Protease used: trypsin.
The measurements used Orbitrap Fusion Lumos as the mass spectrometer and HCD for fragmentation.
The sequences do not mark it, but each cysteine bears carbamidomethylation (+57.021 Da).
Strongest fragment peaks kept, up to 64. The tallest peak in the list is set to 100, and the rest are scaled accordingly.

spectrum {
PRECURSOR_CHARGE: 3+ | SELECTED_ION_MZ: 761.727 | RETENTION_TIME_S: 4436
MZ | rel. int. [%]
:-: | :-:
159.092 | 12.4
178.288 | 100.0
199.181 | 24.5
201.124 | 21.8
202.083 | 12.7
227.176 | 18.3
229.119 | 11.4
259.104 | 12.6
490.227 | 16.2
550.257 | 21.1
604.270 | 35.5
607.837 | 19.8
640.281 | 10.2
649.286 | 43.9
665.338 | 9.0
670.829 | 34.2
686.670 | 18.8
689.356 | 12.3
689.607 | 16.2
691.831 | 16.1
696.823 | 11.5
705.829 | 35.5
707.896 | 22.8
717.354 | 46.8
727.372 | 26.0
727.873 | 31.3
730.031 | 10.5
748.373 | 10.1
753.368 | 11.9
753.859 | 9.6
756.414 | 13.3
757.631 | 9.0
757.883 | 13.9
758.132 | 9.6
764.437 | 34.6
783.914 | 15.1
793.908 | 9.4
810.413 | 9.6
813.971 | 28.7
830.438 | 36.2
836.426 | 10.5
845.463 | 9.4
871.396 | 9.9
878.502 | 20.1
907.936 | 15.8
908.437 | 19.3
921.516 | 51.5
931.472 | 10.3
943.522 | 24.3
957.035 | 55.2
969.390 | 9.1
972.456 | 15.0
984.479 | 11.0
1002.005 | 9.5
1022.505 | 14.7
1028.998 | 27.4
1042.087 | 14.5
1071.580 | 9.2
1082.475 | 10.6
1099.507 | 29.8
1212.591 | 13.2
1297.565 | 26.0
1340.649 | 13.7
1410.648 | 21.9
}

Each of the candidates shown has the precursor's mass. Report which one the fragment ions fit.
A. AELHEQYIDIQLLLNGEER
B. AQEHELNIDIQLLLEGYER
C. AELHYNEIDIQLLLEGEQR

Choose A, AELHEQYIDIQLLLNGEER.

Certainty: very high
Ion assignments:
  490.227 y4
  550.257 b9^2
  604.270 y5
  670.829 b11^2
  717.354 y6
  727.372 b12^2
  727.873 b12^2 13C
  783.914 b13^2
  830.438 y7
  871.396 b7
  943.522 y8
  984.479 b8
  1071.580 y9
  1082.475 b9-NH3
  1099.507 b9
  1212.591 b10
  1340.649 b11